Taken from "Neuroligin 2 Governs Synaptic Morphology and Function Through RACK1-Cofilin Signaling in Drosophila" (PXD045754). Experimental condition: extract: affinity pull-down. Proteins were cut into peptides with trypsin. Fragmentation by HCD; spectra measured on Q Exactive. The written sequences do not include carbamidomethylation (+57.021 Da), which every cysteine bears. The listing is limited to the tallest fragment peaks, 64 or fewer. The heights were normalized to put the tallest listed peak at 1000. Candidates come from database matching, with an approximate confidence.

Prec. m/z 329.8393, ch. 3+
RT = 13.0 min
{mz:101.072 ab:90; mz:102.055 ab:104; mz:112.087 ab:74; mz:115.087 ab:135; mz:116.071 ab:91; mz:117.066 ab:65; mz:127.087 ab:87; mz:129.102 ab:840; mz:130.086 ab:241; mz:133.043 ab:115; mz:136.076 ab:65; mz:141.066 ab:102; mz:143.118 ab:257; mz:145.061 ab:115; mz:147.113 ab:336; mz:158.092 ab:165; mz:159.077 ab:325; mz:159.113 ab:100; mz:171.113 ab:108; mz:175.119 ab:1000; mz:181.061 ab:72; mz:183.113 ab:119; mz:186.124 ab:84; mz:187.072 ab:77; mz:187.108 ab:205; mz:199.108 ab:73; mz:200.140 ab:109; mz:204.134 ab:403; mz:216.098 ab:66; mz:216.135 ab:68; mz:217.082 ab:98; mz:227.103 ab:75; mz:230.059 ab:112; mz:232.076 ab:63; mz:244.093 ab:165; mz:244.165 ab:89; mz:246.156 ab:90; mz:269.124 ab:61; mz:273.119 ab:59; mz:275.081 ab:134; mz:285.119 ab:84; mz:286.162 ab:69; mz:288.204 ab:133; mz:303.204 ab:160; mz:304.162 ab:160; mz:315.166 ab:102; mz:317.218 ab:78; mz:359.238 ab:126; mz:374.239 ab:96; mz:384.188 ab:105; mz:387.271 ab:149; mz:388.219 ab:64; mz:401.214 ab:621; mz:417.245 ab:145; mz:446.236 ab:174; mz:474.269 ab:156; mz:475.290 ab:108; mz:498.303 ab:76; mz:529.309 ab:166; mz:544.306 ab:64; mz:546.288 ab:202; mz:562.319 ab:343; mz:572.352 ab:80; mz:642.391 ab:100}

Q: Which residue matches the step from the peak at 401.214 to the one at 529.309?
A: The spacing comes out at 128.095. That corresponds to lysine (K), residue mass 128.095.

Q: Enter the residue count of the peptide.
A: The peptide has 8 residues.

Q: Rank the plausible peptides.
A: ACNLKPER
ID confidence: 99%

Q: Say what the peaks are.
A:
y1 +R 175.119
y2 +E 304.162
y3 +P 401.214
y4 +K 529.309
y5 +L 642.391
b2 +AC 232.076
y1-NH3 158.092
y3-NH3 384.188
imm. E 102.055
imm. R-NH3 112.087
imm. C(cam) 133.043